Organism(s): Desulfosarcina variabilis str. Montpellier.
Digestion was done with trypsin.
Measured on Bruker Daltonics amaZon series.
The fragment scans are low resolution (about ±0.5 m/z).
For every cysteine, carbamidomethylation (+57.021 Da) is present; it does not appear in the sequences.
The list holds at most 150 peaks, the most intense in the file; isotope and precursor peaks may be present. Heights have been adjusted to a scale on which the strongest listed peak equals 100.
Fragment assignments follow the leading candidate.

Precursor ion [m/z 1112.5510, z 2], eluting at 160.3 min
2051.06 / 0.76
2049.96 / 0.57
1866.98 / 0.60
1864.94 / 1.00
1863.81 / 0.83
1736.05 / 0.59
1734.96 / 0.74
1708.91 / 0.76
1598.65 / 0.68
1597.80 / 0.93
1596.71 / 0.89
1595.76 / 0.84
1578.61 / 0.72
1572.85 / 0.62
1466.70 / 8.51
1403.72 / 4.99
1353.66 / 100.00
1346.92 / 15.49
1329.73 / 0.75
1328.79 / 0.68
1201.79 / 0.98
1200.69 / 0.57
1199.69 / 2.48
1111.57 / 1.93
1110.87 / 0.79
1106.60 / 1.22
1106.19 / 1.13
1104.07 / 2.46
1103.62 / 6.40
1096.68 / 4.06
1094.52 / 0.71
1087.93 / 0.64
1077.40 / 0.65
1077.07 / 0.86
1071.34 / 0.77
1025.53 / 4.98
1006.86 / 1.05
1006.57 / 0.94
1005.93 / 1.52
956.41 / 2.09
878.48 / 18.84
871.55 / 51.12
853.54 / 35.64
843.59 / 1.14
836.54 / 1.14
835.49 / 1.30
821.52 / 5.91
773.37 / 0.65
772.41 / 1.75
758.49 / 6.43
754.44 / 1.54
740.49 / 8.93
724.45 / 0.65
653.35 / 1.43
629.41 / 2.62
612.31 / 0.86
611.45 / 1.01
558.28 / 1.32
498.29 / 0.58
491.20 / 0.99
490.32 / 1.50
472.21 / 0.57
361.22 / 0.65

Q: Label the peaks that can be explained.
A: 361.22 (y3) | 490.32 (y4) | 653.35 (y5) | 724.45 (y6) | 821.52 (y7) | 878.48 (y8) | 1025.53 (y9) | 1096.68 (y10) | 1353.66 (y12) | 1466.70 (y13) | 956.41 (y17++) | 629.41 (b6) | 758.49 (b7) | 871.55 (b8) | 1199.69 (b11) | 1346.92 (b12) | 1403.72 (b13) | 1734.96 (b16) | 740.49 (b7-H2O) | 853.54 (b8-H2O) | 1103.62 (parent-H2O++) | 1200.69 (b11 isotope) | 1736.05 (b16 isotope)

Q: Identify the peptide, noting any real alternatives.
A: TIVSDIEIPCAFGPAYEGER
Probability correct: 99%